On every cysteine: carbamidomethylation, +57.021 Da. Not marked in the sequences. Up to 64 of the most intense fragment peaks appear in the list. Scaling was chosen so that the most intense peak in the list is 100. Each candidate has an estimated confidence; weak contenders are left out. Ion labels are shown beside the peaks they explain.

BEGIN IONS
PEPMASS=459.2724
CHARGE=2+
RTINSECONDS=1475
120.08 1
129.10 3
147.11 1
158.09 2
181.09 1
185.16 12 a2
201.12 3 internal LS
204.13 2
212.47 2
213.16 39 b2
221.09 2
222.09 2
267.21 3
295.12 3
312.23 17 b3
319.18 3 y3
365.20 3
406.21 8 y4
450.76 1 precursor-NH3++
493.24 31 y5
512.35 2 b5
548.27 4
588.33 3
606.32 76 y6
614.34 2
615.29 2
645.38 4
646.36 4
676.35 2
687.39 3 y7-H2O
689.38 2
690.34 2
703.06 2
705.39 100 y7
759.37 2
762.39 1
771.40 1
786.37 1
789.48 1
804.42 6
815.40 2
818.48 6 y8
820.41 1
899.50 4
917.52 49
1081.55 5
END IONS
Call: VLVLSSGSR (high, 99%)
Calculated monoisotopic mass: 916.5342 Da
Error: -4.3 ppm
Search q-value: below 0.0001
Order not fixed by the main ion series: G7-R9

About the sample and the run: The proteins were cleaved with trypsin.